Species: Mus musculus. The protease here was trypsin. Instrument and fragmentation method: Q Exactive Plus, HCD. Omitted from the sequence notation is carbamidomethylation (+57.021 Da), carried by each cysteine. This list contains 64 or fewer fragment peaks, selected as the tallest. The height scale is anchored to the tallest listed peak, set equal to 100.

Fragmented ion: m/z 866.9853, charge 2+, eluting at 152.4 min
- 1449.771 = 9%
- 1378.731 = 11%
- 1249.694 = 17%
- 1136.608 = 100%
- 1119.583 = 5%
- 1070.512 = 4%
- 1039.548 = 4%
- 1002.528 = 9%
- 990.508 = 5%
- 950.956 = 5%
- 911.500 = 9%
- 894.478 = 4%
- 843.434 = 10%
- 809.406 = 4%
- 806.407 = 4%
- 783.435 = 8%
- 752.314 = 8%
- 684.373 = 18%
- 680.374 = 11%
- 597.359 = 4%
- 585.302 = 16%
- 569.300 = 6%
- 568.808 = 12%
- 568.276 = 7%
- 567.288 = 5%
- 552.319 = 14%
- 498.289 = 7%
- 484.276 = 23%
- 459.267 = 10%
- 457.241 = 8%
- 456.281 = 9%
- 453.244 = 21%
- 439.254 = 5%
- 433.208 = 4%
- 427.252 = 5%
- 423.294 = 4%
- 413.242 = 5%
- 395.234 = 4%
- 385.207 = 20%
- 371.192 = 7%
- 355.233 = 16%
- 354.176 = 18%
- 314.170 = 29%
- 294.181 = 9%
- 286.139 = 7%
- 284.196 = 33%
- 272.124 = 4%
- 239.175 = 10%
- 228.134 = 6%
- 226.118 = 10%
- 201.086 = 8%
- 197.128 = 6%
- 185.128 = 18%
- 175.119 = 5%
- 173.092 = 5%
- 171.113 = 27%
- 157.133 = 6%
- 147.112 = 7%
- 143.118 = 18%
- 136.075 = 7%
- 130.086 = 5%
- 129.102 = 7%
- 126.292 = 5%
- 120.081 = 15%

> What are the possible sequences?
  AVLAELPQQVVQYFK, probability 0.99

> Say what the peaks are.
120.081  Imm-F
129.102  y1-H2O
130.086  y1-NH3
136.075  Imm-Y
143.118  a2
147.112  y1
157.133  internal-LA-CO
171.113  b2
173.092  internal-AE-CO
185.128  internal-LA
201.086  internal-AE
226.118  internal-PQ
228.134  internal-QV
284.196  b3
294.181  y2
314.170  internal-LAE
354.176  internal-PQQ
355.233  b4
413.242  internal-VLAE
427.252  internal-LAEL
453.244  internal-PQQV
456.281  a5
457.241  y3
484.276  b5
567.288  y4-H2O
568.276  y4-NH3
568.808  y9++
585.302  y4
597.359  b6
680.374  internal-PQQVVQ
684.373  y5
783.435  y6
894.478  y7-NH3
911.500  y7
1039.548  y8
1119.583  y9-NH3
1136.608  y9
1249.694  y10
1378.731  y11
1449.771  y12

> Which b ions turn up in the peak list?
b2, b3, b4, b5 and b6.

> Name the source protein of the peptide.
Copine-2 (Cpne2, P59108), residues 522 to 536.

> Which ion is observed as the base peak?
Peak m/z 1136.608 -> y9: the last 9 residues (PQQVVQYFK), charge 1+.

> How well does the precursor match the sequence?
Referenced to the computed m/z of 866.9853, the error is +0.1 ppm.